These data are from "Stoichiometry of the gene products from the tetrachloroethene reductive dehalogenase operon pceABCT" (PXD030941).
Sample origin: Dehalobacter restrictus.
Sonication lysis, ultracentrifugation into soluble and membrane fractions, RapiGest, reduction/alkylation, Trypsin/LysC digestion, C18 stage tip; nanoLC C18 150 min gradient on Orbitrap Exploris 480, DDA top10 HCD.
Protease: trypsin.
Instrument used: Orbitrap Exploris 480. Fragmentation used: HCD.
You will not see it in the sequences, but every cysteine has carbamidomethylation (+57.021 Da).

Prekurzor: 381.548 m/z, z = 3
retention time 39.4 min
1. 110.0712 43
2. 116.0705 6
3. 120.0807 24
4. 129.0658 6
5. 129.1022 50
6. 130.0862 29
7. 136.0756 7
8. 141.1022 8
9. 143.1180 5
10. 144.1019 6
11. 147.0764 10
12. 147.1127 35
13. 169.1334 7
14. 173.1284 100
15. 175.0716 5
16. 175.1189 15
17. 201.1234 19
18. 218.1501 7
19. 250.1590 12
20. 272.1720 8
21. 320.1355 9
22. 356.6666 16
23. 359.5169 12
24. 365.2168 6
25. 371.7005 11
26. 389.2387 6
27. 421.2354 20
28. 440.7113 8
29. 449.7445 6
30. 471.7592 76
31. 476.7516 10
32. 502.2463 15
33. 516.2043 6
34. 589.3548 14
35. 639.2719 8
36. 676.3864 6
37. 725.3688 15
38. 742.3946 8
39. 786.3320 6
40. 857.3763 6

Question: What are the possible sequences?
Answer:
#1 SLTVNEARPR	99%

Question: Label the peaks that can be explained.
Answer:
* 173.1284 = a2
* 175.1189 = y1
* 201.1234 = b2
* 250.1590 = y4++
* 272.1720 = y2
* 371.7005 = y6++
* 421.2354 = y7++
* 471.7592 = y8++
* 725.3688 = y6-NH3
* 742.3946 = y6

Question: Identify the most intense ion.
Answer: m/z 173.1284 is due to a2, that is, the first 2 residues (SL), charge 1+, minus CO.

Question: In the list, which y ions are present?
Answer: y1, y2, y4, y6, y7 and y8.